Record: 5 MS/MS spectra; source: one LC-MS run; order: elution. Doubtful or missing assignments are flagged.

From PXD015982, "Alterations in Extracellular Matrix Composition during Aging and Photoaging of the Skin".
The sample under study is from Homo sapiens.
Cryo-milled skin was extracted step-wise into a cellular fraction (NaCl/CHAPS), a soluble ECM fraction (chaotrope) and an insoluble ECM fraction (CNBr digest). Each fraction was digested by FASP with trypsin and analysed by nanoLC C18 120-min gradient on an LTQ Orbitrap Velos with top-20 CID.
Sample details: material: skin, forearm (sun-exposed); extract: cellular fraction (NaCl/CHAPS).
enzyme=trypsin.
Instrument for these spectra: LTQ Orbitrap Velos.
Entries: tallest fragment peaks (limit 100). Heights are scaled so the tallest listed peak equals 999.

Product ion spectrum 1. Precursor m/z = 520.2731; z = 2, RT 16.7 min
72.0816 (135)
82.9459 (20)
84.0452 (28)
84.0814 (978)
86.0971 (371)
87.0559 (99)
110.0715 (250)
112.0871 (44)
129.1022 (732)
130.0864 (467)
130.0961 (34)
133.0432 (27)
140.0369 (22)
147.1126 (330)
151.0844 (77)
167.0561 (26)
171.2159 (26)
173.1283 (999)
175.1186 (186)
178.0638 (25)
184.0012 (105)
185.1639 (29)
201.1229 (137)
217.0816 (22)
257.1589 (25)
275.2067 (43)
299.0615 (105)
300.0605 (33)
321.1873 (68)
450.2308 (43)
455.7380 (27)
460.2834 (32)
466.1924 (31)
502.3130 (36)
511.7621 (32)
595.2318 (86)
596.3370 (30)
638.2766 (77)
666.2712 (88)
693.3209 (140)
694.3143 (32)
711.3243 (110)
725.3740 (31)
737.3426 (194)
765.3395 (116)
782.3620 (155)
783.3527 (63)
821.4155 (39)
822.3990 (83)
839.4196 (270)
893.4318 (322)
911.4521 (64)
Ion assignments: [(147.1126, "y1 +K"), (275.2067, "y2 +K"), (725.3740, "y6"), (839.4196, "y7 +N"), (201.1229, "b2 +SL"), (466.1924, "b4 +NE[Cation:Na]"), (595.2318, "b5 +E"), (666.2712, "b6 +A"), (765.3395, "b7 +V"), (893.4318, "b8 +K"), (129.1022, "y1-H2O"), (130.0864, "y1-NH3"), (821.4155, "y7-H2O"), (822.3990, "y7-NH3"), (173.1283, "a2"), (638.2766, "a6"), (737.3426, "a7"), (511.7621, "p-NH3 2+"), (72.0816, "imm(V)"), (84.0452, "imm(E-H2O)"), (84.0814, "imm(K-NH3)"), (86.0971, "imm(L/I)"), (87.0559, "imm(N)")]
Assignment: SLNEEAVKK, carrying a sodium ion in place of a proton (+21.982 Da) at an undetermined site (0.90)
Organism: Homo sapiens
Measured neutral mass: 1038.532 Da

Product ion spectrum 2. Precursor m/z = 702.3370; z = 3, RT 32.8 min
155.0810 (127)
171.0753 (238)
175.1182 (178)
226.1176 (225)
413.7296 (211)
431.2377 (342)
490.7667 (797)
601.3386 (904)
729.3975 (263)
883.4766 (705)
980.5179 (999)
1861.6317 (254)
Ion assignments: [(175.1182, "y1 +R"), (431.2377, "y4 +AGQ"), (601.3386, "y6 +GI"), (729.3975, "y7 +Q"), (413.7296, "y8 2+ +P"), (883.4766, "y9 +G"), (980.5179, "y10 +P"), (490.7667, "y10 2+"), (155.0810, "int(GP)"), (171.0753, "int(P[Oxidation]G)"), (226.1176, "int(PQ)")]
Assignment: GSP[Oxidation]GADGPAGAP[Oxidation]GTPGPQGIAGQR (0.35)
Measured neutral mass: 2103.989 Da

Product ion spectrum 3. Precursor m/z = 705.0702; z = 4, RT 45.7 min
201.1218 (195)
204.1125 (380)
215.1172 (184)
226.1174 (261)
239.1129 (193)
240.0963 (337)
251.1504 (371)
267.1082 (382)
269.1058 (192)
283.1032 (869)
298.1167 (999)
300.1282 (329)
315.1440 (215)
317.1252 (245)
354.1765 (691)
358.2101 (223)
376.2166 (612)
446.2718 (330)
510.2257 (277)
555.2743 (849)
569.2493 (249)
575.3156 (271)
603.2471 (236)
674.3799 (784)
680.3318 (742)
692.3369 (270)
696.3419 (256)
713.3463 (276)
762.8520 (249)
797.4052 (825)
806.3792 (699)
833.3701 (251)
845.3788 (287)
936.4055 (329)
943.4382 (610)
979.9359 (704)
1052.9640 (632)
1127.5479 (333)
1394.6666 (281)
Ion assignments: [(376.2166, "y3 +TQK"), (692.3369, "y5 +H[Oxidation]Y"), (806.3792, "y6 +N"), (943.4382, "y7 +H"), (1127.5479, "y9 +AL"), (762.8520, "y12 2+ +MHE"), (1052.9640, "y17 2+"), (315.1440, "b2 +WQ"), (713.3463, "b6"), (358.2101, "y3-H2O"), (555.2743, "y9-H2O 2+"), (298.1167, "b2-NH3"), (300.1282, "int(QGN)")]
Assignment: WQQGNVFSC[Carbamidomethyl]SVMHEALHNH[Oxidation]YTQK (0.30)
Measured neutral mass: 2816.252 Da

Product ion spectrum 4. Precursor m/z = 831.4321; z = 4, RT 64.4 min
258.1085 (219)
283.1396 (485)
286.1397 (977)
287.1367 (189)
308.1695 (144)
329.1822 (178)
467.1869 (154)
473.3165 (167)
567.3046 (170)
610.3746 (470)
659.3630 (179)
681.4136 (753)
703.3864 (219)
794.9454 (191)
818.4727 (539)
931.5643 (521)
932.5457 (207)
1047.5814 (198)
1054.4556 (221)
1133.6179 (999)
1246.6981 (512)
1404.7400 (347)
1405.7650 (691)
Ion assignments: [(473.3165, "y3 +K[Carbamidomethyl]LR"), (610.3746, "y4 +H"), (681.4136, "y5 +A"), (818.4727, "y6 +H"), (931.5643, "y7 +L"), (1133.6179, "y9 +SD"), (567.3046, "y9 2+"), (1246.6981, "y10 +L"), (659.3630, "y11 2+ +A"), (794.9454, "y14 2+ +ALS"), (286.1397, "b3 +VAD"), (258.1085, "int(ADA)"), (283.1396, "int(PNA)"), (287.1367, "int(TNA)"), (308.1695, "int(VAH)"), (329.1822, "int(LTN)"), (467.1869, "int(HVDD)")]
Assignment: VADALTNAVAHVDDMPNALSALSDLHAHK[Carbamidomethyl]LR (0.35)
Measured neutral mass: 3321.699 Da

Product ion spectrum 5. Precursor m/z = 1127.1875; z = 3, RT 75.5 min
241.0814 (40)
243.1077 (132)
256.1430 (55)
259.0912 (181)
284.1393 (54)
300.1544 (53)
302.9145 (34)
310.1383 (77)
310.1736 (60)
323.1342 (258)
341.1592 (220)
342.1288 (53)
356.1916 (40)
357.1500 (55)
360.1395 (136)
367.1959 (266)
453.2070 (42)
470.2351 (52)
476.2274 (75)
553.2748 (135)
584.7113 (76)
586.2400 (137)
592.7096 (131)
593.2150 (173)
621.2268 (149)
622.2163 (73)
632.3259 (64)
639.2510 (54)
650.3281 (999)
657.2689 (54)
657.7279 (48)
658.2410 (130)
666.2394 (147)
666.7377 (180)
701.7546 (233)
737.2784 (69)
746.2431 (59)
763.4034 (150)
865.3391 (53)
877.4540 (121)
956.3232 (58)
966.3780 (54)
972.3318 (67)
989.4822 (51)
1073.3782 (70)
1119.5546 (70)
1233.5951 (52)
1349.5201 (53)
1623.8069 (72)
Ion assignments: [(310.1736, "y2 +YK"), (367.1959, "y3 +G"), (553.2748, "y4 +W"), (650.3281, "y5 +P"), (763.4034, "y6 +L"), (877.4540, "y7 +N"), (1119.5546, "y9 +NQ"), (1623.8069, "y13"), (746.2431, "b6"), (972.3318, "b8 +PE"), (1073.3782, "b9 +T"), (300.1544, "int(AID)"), (341.1592, "int(PWG)"), (342.1288, "int(DPE)"), (356.1916, "int(INQ)"), (357.1500, "int(NQN)"), (360.1395, "int(ETE)"), (470.2351, "int(INQN)"), (657.2689, "int(PETEEA)")]
Assignment: QP[Oxidation]NC[Carbamidomethyl]DDPETEEAALVAIDYINQNLPWGYK (0.25); QPNC[Carbamidomethyl]DDP[Oxidation]ETEEAALVAIDYINQNLPWGYK (0.10)
Too few site-determining ions to place the modification firmly.
Measured neutral mass: 3378.541 Da